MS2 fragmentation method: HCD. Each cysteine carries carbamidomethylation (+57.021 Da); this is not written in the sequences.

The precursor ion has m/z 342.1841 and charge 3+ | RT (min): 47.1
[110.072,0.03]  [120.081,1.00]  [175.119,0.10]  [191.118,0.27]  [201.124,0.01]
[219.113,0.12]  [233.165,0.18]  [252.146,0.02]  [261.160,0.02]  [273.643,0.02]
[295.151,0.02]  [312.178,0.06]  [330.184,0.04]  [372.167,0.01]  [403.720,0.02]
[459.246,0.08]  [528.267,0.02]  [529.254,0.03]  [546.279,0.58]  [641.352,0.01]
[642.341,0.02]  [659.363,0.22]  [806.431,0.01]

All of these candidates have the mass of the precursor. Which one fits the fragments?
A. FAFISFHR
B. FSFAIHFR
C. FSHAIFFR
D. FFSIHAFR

Choose A, FAFISFHR. Matched b and y ions stand at 10 for A, 2 for B, 2 for C and 1 for D.

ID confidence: 0.99
Interpreted peaks: 175.119 (y1) | 312.178 (y2) | 459.246 (y3) | 546.279 (y4) | 273.643 (y4++) | 659.363 (y5) | 330.184 (y5++) | 806.431 (y6) | 403.720 (y6++) | 219.113 (b2) | 295.151 (y2-NH3) | 528.267 (y4-H2O) | 529.254 (y4-NH3) | 641.352 (y5-H2O) | 642.341 (y5-NH3) | 191.118 (a2) | 201.124 (internal IS) | 233.165 (internal FI-CO) | 261.160 (internal FI) | 372.167 (internal SFH) | 110.072 (imm(H)) | 120.081 (imm(F))